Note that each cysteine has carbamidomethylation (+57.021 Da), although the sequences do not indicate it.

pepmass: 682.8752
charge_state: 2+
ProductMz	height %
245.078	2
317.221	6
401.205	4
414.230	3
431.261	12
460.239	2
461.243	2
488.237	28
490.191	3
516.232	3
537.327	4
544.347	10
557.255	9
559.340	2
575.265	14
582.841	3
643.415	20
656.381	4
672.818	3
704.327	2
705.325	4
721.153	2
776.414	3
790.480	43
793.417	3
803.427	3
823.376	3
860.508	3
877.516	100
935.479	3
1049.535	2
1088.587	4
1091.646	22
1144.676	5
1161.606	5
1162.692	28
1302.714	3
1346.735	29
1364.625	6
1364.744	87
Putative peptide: SDAK(+86.04)SFVLNLGK
P(correct): 90%
Modified residues: hydroxyisobutyrylation on K4
Monoisotopic mass: 1363.7347 Da
Precursor mass error: +0.8 ppm
Matched intensity: 81%
Bond coverage: 9 of 11
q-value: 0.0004
Protein: Galectin-1 (Lgals1, P16045)
Neutral mass: 1363.736 Da
Peptide ends: one end was not made by the enzyme
Residues the ladder does not order: S1-D2, G11-K12
Explained peaks: {"y3": 317.221, "DAK(+86.04) internal": 401.205, "y4-NH3": 414.230, "y4": 431.261, "a4": 460.239, "b4": 488.237, "y9-H2O^2": 537.327, "y5": 544.347, "b5-H2O": 557.255, "b5": 575.265, "y6": 643.415, "b6-H2O": 704.327, "y7": 790.480, "y8": 877.516, "y9": 1091.646, "y10-H2O": 1144.676, "b10": 1161.606, "y10": 1162.692, "prec": 1364.744}

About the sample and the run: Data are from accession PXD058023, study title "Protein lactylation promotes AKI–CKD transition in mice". This sample is of Mus musculus origin. Experimental condition: material: kidney. The protease used was trypsin. These spectra were measured on timsTOF Pro. Note that fragments of known charge are reported as if singly charged.